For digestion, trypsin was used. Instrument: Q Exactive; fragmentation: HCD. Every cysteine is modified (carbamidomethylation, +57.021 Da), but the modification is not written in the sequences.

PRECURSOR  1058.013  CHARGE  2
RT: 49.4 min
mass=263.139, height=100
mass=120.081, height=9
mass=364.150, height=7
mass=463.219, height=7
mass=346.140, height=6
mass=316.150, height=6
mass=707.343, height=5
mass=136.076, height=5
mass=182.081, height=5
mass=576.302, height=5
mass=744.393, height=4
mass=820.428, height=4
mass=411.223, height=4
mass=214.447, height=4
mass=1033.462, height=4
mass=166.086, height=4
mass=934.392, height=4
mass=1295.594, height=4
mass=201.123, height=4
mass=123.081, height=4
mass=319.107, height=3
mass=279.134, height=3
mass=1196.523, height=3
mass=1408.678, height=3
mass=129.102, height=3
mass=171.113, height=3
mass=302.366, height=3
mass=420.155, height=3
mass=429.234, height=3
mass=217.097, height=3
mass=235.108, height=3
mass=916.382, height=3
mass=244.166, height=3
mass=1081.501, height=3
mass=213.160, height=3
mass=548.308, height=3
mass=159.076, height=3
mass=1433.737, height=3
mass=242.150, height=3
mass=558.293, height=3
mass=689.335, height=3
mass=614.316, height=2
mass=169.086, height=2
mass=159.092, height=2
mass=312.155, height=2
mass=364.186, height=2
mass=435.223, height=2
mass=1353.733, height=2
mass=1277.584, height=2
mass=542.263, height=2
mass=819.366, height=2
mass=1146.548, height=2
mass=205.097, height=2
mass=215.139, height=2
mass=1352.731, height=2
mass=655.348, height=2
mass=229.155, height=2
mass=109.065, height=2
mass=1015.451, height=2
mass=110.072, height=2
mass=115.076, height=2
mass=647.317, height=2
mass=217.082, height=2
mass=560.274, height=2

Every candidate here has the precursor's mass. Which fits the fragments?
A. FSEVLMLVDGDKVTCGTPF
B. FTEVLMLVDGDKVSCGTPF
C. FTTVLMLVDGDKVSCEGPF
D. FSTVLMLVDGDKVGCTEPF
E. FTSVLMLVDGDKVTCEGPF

A = FSEVLMLVDGDKVTCGTPF. Ion types: b and y; matched: 14 for A, 3 for B, 2 for C, 5 for D and 4 for E.

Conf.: almost certain, 99%
Ions assigned:
* 263.139 = y2
* 120.081 = immonium F
* 364.150 = b3
* 463.219 = b4
* 346.140 = b3-H2O
* 316.150 = internal SEV
* 707.343 = b6
* 576.302 = b5
* 820.428 = b7
* 166.086 = y1
* 1295.594 = y12
* 201.123 = internal VT
* 319.107 = internal TCG
* 1196.523 = y11
* 1408.678 = y13
* 420.155 = internal TCGT
* 429.234 = internal SEVL
* 217.097 = b2-H2O
* 235.108 = b2
* 1081.501 = y10
* 213.160 = internal VL
* 548.308 = a5
* 159.076 = internal GT
* 1433.737 = b13
* 558.293 = b5-H2O
* 689.335 = b6-H2O
* 364.186 = y3
* 435.223 = a4
* 1277.584 = y12-H2O
* 217.082 = internal SE